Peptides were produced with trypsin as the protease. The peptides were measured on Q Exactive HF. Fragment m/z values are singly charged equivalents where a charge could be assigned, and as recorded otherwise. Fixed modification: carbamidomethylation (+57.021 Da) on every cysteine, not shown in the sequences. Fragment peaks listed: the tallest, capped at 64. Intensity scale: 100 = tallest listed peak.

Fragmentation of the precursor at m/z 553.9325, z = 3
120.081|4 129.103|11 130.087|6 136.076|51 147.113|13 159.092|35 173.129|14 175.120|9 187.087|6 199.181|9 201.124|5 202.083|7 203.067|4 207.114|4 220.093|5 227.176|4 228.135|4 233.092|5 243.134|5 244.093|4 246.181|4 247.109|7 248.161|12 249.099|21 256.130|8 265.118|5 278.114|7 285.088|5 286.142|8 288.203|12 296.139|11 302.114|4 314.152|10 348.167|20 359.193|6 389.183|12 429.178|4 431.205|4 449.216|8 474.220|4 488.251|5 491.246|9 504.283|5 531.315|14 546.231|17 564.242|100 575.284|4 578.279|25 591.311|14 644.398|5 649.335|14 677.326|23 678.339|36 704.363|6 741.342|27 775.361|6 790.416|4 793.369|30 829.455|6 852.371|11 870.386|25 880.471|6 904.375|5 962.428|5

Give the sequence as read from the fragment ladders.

Charge 3+ and m/z 553.9325 put the neutral mass of the precursor at 1658.776 Da.

For the y series, read from the C-terminus and start from water plus a proton (19.018):
y1 147.113: +128.095 = K
y2 248.161: +101.048 = T
y4 491.246: +243.085 = a gap consistent with D + Q, or E + N, or G + W
y5 578.279: +87.033 = S
y6 741.342: +163.063 = Y
y7 870.386: +129.044 = E
Going from the last y ion to the whole peptide (MH+): 789.40 = a gap, left open

b ions: N-terminus first, starting mass one proton (1.007):
b2 249.099: +248.092 = a gap consistent with M(+15.99) + T
b3 348.167: +99.068 = V
b4 449.216: +101.049 = T
b5 564.242: +115.026 = D
b6 677.326: +113.084 = L/I
b7 790.416: +113.090 = L/I

Sequence with mass gaps: {248.092}VTDLLEYS{243.085}TK. Any L could be I.

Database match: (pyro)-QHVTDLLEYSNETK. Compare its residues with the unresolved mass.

Gap 248.092 -> (pyro)-QH (248.091)
Gap 243.085 -> NE (243.086)
The whole peptide comes to 1658.779 Da, against 1658.776 measured.

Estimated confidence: almost certain
Annotated peaks:
147.11  y1
248.16  y2
491.25  y4
578.28  y5
741.34  y6
870.39  y7
249.10  b2
348.17  b3
449.22  b4
564.24  b5
677.33  b6
790.42  b7
129.10  y1-18
130.09  y1-17
359.19  y3-18
474.22  y4-17
852.37  y7-18
431.21  b4-18
546.23  b5-18
649.34  a6
173.13  int. VT-28
199.18  int. LL-28
201.12  int. VT
202.08  int. SN
227.18  int. LL
243.13  int. LE
244.09  int. NE
136.08  Imm-Y